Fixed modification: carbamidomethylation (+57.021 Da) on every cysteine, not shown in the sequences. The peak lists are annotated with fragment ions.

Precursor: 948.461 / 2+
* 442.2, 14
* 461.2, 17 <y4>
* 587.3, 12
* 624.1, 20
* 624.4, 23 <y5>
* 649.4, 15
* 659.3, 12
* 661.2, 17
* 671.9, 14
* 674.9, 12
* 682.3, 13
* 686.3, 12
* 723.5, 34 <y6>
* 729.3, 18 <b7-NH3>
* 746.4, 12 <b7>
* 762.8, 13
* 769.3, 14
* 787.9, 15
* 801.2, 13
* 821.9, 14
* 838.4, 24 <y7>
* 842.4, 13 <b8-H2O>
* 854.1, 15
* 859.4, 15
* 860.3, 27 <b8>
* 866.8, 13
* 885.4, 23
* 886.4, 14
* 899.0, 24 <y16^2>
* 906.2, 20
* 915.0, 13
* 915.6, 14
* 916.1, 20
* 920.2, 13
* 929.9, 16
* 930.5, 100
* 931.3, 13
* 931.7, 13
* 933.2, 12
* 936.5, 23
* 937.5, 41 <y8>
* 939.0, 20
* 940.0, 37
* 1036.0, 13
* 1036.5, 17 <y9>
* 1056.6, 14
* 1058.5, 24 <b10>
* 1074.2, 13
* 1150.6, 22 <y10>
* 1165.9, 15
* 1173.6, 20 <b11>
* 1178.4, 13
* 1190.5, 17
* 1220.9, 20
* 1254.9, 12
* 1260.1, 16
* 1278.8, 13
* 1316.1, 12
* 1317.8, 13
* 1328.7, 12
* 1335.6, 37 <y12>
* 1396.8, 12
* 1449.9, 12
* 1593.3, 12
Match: VPYSNGQNVVDVYSAQR - 99%
Modifications: none
Elemental formula: C82H126N24O28
Calculated mass: 1894.9173 Da
Explained intensity: 30%
Bonds covered: 9 of 16
Species: Prymnesium parvum
Observed mass: 1894.907 Da
Order not shown by the fragments: P2-N5, G6-Q7, S14-R17

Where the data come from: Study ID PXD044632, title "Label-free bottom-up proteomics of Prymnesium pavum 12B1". Organism: Prymnesium parvum. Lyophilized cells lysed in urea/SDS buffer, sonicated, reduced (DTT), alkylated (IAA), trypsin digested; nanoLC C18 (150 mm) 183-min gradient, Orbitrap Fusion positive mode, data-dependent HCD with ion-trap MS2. Sample conditions: strain: 12B1; material: lyophilized cell pellet; extract: tryptic peptides (urea/SDS lysate). For digestion, trypsin was used. Acquired on Orbitrap Fusion with CID. MS2 resolution: low (0.5 m/z tolerance).